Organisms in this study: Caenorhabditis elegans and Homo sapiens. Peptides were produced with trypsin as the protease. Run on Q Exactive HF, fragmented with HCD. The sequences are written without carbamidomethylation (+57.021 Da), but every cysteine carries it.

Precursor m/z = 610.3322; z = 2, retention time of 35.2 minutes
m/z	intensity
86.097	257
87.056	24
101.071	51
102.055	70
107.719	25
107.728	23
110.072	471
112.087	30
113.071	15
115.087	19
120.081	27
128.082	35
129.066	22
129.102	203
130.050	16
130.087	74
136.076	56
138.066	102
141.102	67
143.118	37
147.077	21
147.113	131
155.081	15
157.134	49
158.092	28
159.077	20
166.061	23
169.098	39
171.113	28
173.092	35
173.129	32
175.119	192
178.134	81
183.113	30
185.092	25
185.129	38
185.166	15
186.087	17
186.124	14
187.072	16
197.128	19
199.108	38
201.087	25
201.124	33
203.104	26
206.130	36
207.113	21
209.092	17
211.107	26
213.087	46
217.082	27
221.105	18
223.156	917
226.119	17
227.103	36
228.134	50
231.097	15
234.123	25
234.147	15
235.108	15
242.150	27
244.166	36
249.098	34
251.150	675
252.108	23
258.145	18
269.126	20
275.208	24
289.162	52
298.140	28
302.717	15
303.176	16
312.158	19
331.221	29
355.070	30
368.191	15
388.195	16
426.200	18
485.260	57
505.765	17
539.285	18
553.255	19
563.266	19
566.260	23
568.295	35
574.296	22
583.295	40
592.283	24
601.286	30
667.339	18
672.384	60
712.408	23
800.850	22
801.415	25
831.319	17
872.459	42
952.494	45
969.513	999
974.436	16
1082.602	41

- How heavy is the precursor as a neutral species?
  M = (m/z − 1.00728) × 2 = 1218.650 Da.

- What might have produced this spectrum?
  {"HLPAEQLQQR": "near certain, 99%"}

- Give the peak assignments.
  y8 969.513 | a2 223.156 | b2 251.150 | immonium H 110.072 | immonium L/I 86.097 | y1 175.119 | immonium E 102.055 | internal PA-CO 141.102 | y5 672.384 | y8 2+ 485.260 | immonium Q 101.071 | y8-NH3 952.494 | y7 872.459 | y9 1082.602 | internal PA 169.098 | internal AE-CO 173.092 | immonium R-NH3 112.087 | internal PAE 298.140 | y1-NH3 158.092 | internal QL 242.150 | internal AE 201.087 | y6 801.415 | internal PAEQ 426.200 | internal PAEQL 539.285 | internal PAEQLQ 667.339 | y2 303.176

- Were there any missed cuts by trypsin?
  No site was missed.

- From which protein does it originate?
  Succinate dehydrogenase [ubiquinone] flavoprotein subunit, mitochondrial (sdha-1, Q09508, Caenorhabditis elegans), residues 351 to 360 (other genes whose proteins hold it: 1).

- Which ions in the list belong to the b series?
  b2.

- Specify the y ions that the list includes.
  y1, y2, y5, y6, y7, y8 and y9.